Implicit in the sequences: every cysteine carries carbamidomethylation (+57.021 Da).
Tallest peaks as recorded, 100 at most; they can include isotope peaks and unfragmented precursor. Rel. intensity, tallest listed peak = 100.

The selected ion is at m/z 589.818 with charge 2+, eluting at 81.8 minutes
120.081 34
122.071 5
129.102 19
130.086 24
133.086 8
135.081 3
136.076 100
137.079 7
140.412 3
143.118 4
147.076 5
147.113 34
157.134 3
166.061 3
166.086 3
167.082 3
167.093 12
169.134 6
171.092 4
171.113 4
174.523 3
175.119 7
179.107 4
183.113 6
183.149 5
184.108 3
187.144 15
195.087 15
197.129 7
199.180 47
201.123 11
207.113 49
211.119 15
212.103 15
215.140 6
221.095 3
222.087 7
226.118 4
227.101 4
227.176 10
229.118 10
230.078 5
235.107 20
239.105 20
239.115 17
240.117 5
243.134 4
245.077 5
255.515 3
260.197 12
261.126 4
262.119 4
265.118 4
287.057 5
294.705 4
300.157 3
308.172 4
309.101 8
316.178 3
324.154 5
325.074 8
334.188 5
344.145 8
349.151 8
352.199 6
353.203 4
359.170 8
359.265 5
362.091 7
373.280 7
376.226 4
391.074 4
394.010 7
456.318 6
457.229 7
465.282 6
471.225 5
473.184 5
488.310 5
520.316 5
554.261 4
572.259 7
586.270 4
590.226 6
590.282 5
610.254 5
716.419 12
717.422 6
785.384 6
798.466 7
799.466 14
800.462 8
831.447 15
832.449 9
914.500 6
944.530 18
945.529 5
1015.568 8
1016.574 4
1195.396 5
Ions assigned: 147.113 [y1], 260.197 [y2], 359.265 [y3], 488.310 [y4], 716.419 [y6], 831.447 [y7], 944.530 [y8], 1015.568 [y9], 235.107 [b2], 129.102 [y1-H2O], 130.086 [y1-NH3], 207.113 [a2], 300.157 [ALD internal], 344.145 [DLD internal], 457.229 [LDLD internal], 136.076 [imm. Y], 137.079 [imm. Y isotope], 717.422 [y6 isotope], 832.449 [y7 isotope], 945.529 [y8 isotope], 1016.574 [y9 isotope]
Top candidate: YALDLDEVIK
P(correct): 99%
Modifications: none
Chemical formula: C54H87N11O18
Monoisotopic mass: 1177.6231 Da
Cleavages seen: 8 of 9
From protein: Aldehyde dehydrogenase X, mitochondrial (ALDH1B1, P30837)
Protein's organism: Homo sapiens
Precursor neutral mass: 1177.621 Da

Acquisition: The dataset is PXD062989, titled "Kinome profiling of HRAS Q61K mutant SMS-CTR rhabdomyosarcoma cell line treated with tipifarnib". Organism of origin: Homo sapiens. Conditions of this sample: strain: SMS-CTR; material: rhabdomyosarcoma cell line; genotype: HRAS Q61K mutant; extract: multiplexed kinase inhibitor bead enrichment. Cleavage enzyme: trypsin. Precursors were fragmented using HCD; instrument: Q Exactive HF.